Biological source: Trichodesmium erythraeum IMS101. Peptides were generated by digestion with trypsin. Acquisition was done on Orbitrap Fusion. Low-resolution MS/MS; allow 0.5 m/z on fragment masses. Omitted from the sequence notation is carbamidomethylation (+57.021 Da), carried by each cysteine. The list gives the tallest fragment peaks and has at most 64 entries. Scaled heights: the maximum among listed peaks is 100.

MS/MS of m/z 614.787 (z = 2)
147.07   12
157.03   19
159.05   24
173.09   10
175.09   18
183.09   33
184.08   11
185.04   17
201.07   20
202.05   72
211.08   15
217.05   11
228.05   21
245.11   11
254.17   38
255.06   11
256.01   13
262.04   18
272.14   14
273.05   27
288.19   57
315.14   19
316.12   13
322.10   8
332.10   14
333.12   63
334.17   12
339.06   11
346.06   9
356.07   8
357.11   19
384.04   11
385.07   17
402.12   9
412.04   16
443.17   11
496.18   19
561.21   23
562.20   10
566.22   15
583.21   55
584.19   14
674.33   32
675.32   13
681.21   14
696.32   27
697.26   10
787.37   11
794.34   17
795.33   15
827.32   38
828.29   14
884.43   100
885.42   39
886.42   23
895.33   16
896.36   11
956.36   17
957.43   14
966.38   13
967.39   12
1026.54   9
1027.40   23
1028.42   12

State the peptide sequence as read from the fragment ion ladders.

A precursor at m/z 614.787 with charge 2+ means a neutral mass of 1227.559 Da.

y ions in order from the C-terminus, measured from water plus a proton (19.018):
y1 147.07: +128.05 = K/Q
y2 333.12: +186.05 = W
y3 496.18: +163.06 = Y
y4 583.21: +87.03 = S
y5 696.32: +113.11 = L/I
y6 827.32: +131.00 = M
y7 956.36: +129.04 = E
y8 1027.40: +71.04 = A
Going from the last y ion to the whole peptide (MH+): 201.17 = a gap that could be N + S

b ions: N-terminus first, starting mass one proton (1.007):
b2 202.05: +201.04 = a gap that could be N + S
b3 273.05: +71.00 = A
b4 402.12: +129.07 = E

What the steps support is <gap 201.04>AEMLSYW(K/Q); they leave the rest open. L stands for leucine or isoleucine, which have the same mass.

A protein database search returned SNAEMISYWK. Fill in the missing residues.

201.04 = SN (calculated 201.075)
Total: 1227.559 Da calculated, 1227.559 Da from the precursor.

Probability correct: 99%
Fragment assignments:
  147.07 y1+
  159.05 imm. W
  185.04 b2-NH3+
  202.05 b2+
  245.11 a3+
  256.01 b3-NH3+
  273.05 b3+
  315.14 y2-H2O+
  333.12 y2+
  384.04 b4-H2O+
  385.07 b4-NH3+
  402.12 b4+
  496.18 y3+
  566.22 y4-NH3+
  583.21 y4+
  584.19 y4+ isotope
  696.32 y5+
  697.26 y5+ isotope
  827.32 y6+
  828.29 y6+ isotope
  956.36 y7+
  1027.40 y8+
  1028.42 y8+ isotope